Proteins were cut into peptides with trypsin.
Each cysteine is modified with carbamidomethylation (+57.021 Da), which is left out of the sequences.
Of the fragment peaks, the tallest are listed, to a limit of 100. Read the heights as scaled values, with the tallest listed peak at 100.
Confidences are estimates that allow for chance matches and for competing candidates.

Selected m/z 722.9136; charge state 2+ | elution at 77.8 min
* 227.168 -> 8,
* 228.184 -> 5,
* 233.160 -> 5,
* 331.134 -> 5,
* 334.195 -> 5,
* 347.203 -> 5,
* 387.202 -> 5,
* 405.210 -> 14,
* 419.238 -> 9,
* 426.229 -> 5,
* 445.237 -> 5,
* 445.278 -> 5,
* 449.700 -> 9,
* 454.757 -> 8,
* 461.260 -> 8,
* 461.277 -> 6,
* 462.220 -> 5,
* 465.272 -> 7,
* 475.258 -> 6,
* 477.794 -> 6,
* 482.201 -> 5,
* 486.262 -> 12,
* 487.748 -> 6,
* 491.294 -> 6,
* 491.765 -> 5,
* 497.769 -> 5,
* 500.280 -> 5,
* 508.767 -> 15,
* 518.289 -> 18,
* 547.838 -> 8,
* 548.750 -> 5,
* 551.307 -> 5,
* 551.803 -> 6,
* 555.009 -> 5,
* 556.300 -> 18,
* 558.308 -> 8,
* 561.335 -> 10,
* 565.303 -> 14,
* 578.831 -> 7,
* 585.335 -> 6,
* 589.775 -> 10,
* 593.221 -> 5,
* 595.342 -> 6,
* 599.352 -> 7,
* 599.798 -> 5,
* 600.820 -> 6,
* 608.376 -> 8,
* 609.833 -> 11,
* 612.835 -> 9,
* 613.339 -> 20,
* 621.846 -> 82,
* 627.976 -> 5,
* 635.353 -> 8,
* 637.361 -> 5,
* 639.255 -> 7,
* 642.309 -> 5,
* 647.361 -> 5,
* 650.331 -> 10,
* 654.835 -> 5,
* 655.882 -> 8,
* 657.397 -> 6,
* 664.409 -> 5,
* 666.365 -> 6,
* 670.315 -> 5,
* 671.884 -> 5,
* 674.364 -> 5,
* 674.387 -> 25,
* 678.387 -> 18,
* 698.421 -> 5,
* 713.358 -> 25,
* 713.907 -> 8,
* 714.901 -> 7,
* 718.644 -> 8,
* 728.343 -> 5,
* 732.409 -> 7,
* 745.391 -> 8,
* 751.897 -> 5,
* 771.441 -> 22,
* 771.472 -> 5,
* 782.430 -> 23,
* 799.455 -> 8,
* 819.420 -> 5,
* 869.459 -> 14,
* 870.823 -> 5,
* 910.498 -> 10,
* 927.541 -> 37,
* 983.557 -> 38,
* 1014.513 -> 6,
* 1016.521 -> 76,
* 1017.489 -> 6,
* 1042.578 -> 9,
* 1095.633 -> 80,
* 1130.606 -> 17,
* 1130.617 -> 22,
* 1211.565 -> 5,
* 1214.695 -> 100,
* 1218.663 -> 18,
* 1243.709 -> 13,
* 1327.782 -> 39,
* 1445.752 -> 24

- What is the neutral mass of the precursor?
  Multiplying (m/z − 1.00728) by 2 gives a neutral mass of 1443.813 Da.

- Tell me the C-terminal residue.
  A (alanine).

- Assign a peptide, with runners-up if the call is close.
  IISFGPRPLNFLA
Estimated probability: 99%

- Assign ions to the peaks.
  405.210 [internal ISFG] | 461.277 [b(4)] | 491.294 [b(9)++] | 500.280 [b(5)-H2O] | 518.289 [b(5)] | 585.335 [internal PLNFL] | 600.820 [y(11)-H2O++] | 609.833 [y(11)++] | 612.835 [b(11)-H2O++] | 613.339 [b(11)-NH3++] | 621.846 [b(11)++] | 666.365 [y(12)++] | 674.387 [y(6)] | 678.387 [b(12)++] | 713.907 [parent-H2O++] | 771.441 [b(7)] | 910.498 [y(8)-NH3] | 927.541 [y(8)] | 1095.633 [b(10)] | 1218.663 [y(11)]

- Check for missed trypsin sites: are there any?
  No site was missed.

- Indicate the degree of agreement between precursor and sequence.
  Taking 722.9192 as the calculated m/z, the error equals -7.7 ppm.

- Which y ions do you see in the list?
  y6, y8, y11 and y12.